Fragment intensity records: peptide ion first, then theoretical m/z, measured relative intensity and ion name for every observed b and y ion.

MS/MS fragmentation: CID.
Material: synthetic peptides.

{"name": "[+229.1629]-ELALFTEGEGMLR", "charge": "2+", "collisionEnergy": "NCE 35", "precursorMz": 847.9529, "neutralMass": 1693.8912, "Mz": [288.203, 331.668, 359.213, 419.243, 472.297, 476.265, 520.247, 543.334, 576.790, 605.308, 656.418, 662.329, 668.850, 791.372, 803.486, 892.419, 904.534, 1033.577, 1039.488, 1090.598, 1152.572, 1219.641, 1223.609, 1276.662, 1336.693, 1407.703, 1520.787], "abundance": [0.03, 0.18, 0.52, 0.03, 0.61, 0.69, 0.02, 0.86, 0.02, 0.10, 0.97, 1.00, 0.04, 0.34, 0.69, 0.56, 0.28, 0.60, 0.86, 0.12, 0.72, 0.57, 0.77, 0.16, 0.59, 0.18, 0.21], "assignment": ["y2", "y6(2+)", "b1", "y3", "b2", "y4", "y9(2+)", "b3", "y10(2+)", "y5", "b4", "y6", "y12(2+)", "y7", "b5", "y8", "b6", "b7", "y9", "b8", "y10", "b9", "y11", "b10", "y12", "b11", "b12"]}

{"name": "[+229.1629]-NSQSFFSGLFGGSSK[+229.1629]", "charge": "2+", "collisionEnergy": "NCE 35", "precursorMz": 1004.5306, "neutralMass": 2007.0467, "Mz": [344.213, 376.276, 431.245, 462.771, 463.308, 534.798, 550.340, 559.304, 607.361, 608.332, 646.336, 664.383, 793.404, 811.451, 924.535, 940.473, 981.557, 1027.505, 1068.589, 1084.526, 1197.610, 1215.657, 1344.679, 1362.725, 1401.700, 1449.758, 1458.721, 1545.754, 1577.816, 1632.786, 1664.848], "abundance": [0.16, 0.21, 0.18, 0.01, 0.20, 0.04, 0.16, 0.41, 0.27, 0.05, 0.45, 0.89, 0.65, 1.00, 0.26, 0.70, 0.84, 0.37, 0.94, 0.36, 0.69, 0.70, 0.49, 0.33, 0.17, 0.39, 0.10, 0.09, 0.09, 0.09, 0.21], "assignment": ["b1", "y1", "b2", "y7(2+)", "y2", "y9(2+)", "y3", "b3", "y4", "y10(2+)", "b4", "y5", "b5", "y6", "y7", "b6", "y8", "b7", "y9", "b8", "b9", "y10", "b10", "y11", "b11", "y12", "b12", "b13", "y13", "b14", "y14"]}

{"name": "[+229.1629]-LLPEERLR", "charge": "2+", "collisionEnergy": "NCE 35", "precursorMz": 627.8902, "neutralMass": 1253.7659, "Mz": [288.203, 343.254, 400.225, 444.304, 456.338, 484.292, 540.834, 553.391, 573.347, 682.434, 702.389, 799.442, 811.476, 912.526, 967.577, 1080.661], "abundance": [0.18, 0.57, 0.05, 0.34, 1.00, 0.16, 0.18, 0.05, 0.68, 0.80, 0.02, 0.82, 0.45, 0.34, 0.07, 0.23], "assignment": ["y2", "b1", "y6(2+)", "y3", "b2", "b6(2+)", "b7(2+)", "b3", "y4", "b4", "y5", "y6", "b5", "y7", "b6", "b7"]}

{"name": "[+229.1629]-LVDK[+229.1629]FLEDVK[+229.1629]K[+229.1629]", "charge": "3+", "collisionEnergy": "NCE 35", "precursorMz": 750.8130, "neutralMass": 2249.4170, "Mz": [343.254, 367.270, 376.276, 416.805, 442.323, 457.807, 474.318, 531.342, 538.839, 557.350, 587.884, 595.381, 652.405, 668.916, 709.918, 733.534, 759.453, 832.602, 847.545, 905.058, 914.608, 938.082, 947.629, 954.592, 1061.676, 1076.672, 1174.760, 1189.756, 1303.803, 1336.824, 1418.830, 1517.898], "abundance": [0.09, 0.02, 0.26, 0.74, 0.21, 0.07, 0.15, 0.10, 0.04, 0.46, 0.14, 0.09, 0.17, 0.06, 0.68, 0.18, 0.03, 0.40, 1.00, 0.16, 0.04, 0.21, 0.21, 0.29, 0.04, 0.12, 0.04, 0.04, 0.08, 0.03, 0.32, 0.02], "assignment": ["b1", "y2(2+)", "y1", "y3(2+)", "b2", "b4(2+)", "y4(2+)", "b5(2+)", "y5(2+)", "b3", "b6(2+)", "y6(2+)", "b7(2+)", "y7(2+)", "b8(2+)", "y2", "b9(2+)", "y3", "y8(2+)", "y9(2+)", "b4", "b10(2+)", "y4", "y10(2+)", "b5", "y5", "b6", "y6", "b7", "y7", "b8", "b9"]}

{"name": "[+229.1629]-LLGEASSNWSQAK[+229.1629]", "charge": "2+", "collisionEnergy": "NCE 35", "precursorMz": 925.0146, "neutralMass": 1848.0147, "Mz": [343.254, 376.276, 447.313, 456.338, 513.360, 525.282, 575.371, 642.402, 662.403, 713.440, 800.472, 848.483, 887.504, 962.526, 1001.547, 1049.558, 1136.590, 1187.626, 1207.627, 1274.658, 1336.669, 1393.691, 1402.716, 1473.754, 1506.775], "abundance": [0.58, 0.42, 0.51, 0.55, 0.31, 0.01, 0.20, 1.00, 0.51, 0.62, 0.42, 0.38, 0.22, 0.24, 0.49, 0.46, 0.63, 0.32, 0.60, 0.14, 0.11, 0.50, 0.21, 0.25, 0.42], "assignment": ["b1", "y1", "y2", "b2", "b3", "y7(2+)", "y3", "b4", "y4", "b5", "b6", "y5", "b7", "y6", "b8", "y7", "y8", "b9", "y9", "b10", "y10", "y11", "b11", "b12", "y12"]}

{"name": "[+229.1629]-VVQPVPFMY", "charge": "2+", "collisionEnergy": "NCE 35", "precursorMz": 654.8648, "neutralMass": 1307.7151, "Mz": [313.122, 428.307, 556.366, 557.243, 752.487, 753.364, 881.423, 996.608, 1127.648], "abundance": [0.04, 0.02, 0.08, 0.79, 1.00, 0.34, 0.02, 0.10, 0.01], "assignment": ["y2", "b2", "b3", "y4", "b5", "y6", "y7", "b7", "b8"]}

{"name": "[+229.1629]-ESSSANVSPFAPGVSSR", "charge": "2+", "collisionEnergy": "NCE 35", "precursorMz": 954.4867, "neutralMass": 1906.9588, "Mz": [359.213, 410.719, 446.245, 448.251, 505.273, 533.277, 602.326, 609.317, 620.309, 644.836, 673.363, 688.352, 691.346, 731.868, 775.384, 805.389, 820.431, 904.457, 917.484, 991.489, 1004.516, 1088.542, 1103.584, 1217.627, 1235.611, 1288.664, 1306.648, 1375.696, 1403.700, 1460.722, 1462.729, 1549.760, 1559.790, 1646.822, 1733.854], "abundance": [0.21, 0.01, 0.24, 0.03, 0.14, 0.15, 1.00, 0.04, 0.13, 0.03, 0.19, 0.02, 0.21, 0.03, 0.09, 0.60, 0.02, 0.91, 0.97, 0.68, 0.83, 0.05, 0.30, 0.23, 0.26, 0.18, 0.65, 0.19, 0.02, 0.03, 0.22, 0.29, 0.04, 0.03, 0.06], "assignment": ["b1", "y8(2+)", "b2", "y4", "y5", "b3", "y6", "y12(2+)", "b4", "y13(2+)", "y7", "y14(2+)", "b5", "y15(2+)", "y16(2+)", "b6", "y8", "b7", "y9", "b8", "y10", "b9", "y11", "y12", "b10", "y13", "b11", "y14", "b12", "b13", "y15", "y16", "b14", "b15", "b16"]}

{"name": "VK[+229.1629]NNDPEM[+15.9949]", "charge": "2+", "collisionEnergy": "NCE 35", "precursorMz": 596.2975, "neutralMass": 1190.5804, "Mz": [295.096, 392.149, 400.727, 449.253, 457.334, 507.176, 513.775, 546.763, 571.377, 621.218, 685.419, 735.261, 800.446, 897.499, 1026.542], "abundance": [0.04, 0.78, 0.02, 0.07, 0.11, 0.12, 0.46, 0.17, 0.10, 0.03, 0.11, 0.08, 1.00, 0.09, 0.26], "assignment": ["y2", "y3", "b5(2+)", "b6(2+)", "b2", "y4", "b7(2+)", "y7(2+)", "b3", "y5", "b4", "y6", "b5", "b6", "b7"]}

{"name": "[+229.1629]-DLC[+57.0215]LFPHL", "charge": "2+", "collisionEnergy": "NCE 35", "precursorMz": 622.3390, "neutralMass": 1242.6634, "Mz": [269.161, 345.197, 366.214, 458.281, 513.282, 556.792, 731.396, 878.464, 899.481, 975.517], "abundance": [0.08, 0.02, 0.32, 0.01, 0.02, 0.49, 0.23, 1.00, 0.02, 0.03], "assignment": ["y2", "b1", "y3", "b2", "y4", "b7(2+)", "b4", "b5", "y7", "b6"]}

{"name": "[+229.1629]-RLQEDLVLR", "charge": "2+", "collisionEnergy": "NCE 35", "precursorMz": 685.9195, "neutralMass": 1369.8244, "Mz": [288.203, 386.271, 387.271, 436.745, 493.287, 499.355, 500.355, 542.322, 598.864, 615.382, 627.414, 744.425, 756.457, 871.484, 872.484, 984.568, 985.568, 1083.636, 1196.720], "abundance": [0.02, 0.08, 0.03, 0.15, 0.11, 0.02, 0.99, 0.14, 0.27, 0.23, 0.05, 0.03, 0.14, 1.00, 0.38, 0.05, 0.22, 0.09, 0.28], "assignment": ["y2", "b1", "y3", "y7(2+)", "y8(2+)", "b2", "y4", "b7(2+)", "b8(2+)", "y5", "b3", "y6", "b4", "b5", "y7", "b6", "y8", "b7", "b8"]}